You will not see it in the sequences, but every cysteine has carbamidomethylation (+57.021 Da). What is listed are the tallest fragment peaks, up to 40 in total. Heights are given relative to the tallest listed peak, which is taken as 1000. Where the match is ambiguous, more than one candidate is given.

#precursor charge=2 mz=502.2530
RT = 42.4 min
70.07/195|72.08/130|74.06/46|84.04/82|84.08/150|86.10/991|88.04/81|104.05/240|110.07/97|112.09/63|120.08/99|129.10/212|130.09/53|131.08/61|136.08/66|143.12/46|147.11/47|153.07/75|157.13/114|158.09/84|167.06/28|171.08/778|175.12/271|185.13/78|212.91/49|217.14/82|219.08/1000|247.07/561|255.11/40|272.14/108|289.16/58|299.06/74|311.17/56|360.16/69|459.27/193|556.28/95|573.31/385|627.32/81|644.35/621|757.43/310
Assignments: {"86.10": "imm. L/I", "88.04": "a1", "104.05": "imm. M", "112.09": "imm. R-NH3", "157.13": "int. LA-CO", "158.09": "y1-NH3", "175.12": "y1", "185.13": "int. LA", "219.08": "a2", "247.07": "b2", "272.14": "y2-NH3", "289.16": "y2", "360.16": "b3", "459.27": "y4", "556.28": "y5-NH3", "573.31": "y5", "627.32": "y6-NH3", "644.35": "y6", "757.43": "y7"}
Call: DMLANGLNR, probability 99%
Elemental formula: C40H70N14O14S
Precursor error: -0.2 ppm
Cleavages seen: 6 of 8
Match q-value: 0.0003
Residues the ladder does not order: D1-M2, G6-L7

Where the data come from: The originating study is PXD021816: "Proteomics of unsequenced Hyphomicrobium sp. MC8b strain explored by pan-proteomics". In terms of species, the sample is from Hyphomicrobium sp. MC8b. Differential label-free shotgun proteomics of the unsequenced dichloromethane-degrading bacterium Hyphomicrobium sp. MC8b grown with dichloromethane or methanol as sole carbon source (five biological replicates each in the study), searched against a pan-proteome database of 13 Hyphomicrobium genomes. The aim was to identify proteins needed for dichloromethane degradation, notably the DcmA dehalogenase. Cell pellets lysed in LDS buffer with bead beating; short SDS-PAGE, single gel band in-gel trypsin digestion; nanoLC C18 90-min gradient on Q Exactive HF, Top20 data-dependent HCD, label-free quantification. enzyme=trypsin. Run on Q Exactive HF.